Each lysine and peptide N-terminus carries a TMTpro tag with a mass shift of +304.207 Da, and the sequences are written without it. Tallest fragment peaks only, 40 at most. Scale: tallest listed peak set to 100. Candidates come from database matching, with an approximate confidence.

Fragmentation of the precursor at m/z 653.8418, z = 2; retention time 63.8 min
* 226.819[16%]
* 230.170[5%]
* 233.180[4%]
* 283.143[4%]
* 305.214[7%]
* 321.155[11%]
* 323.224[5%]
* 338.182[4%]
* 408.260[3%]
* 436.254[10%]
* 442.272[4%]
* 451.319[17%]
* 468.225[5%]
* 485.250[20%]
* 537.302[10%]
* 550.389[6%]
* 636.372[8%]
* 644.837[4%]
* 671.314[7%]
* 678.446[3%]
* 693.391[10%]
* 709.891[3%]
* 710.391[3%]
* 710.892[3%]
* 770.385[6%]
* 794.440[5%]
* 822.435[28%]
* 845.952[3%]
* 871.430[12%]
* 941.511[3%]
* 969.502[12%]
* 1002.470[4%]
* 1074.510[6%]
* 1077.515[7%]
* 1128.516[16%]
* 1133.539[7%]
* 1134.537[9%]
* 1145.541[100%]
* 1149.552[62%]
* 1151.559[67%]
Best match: MTVGEFYR [very high]
PTMs: only the fixed ones
Explained intensity: 32%
Species: Bdellovibrio bacteriovorus
Precursor neutral mass: 1305.669 Da
Order taken from the database: Y7-R8
Marked peaks: 338.182 (y2 +YR), 485.250 (y3 +F), 671.314 (y5 +GE), 770.385 (y6 +V), 871.430 (y7 +T), 436.254 (b1 +M), 537.302 (b2 +T), 636.372 (b3 +V), 693.391 (b4 +G), 822.435 (b5 +E), 969.502 (b6 +F), 321.155 (y2-NH3), 468.225 (y3-NH3), 408.260 (a1), 794.440 (a5), 941.511 (a6), 644.837 (parent-H2O++), 305.214 (intact tag)

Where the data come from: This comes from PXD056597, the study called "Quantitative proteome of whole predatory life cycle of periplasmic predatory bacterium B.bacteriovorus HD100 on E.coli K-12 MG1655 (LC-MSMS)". Sample origin: Bdellovibrio bacteriovorus HD100. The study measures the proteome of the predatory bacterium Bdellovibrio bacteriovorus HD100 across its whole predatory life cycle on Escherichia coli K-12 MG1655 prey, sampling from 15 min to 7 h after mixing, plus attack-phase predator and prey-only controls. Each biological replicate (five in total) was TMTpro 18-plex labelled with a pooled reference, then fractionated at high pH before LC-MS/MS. The sample: strain: HD100 and K-12 MG1655; material: cell pellet; genotype: wild type; medium: Ca/HEPES buffer. Proteins were cut into peptides with trypsin. MS instrument: Orbitrap Fusion Lumos.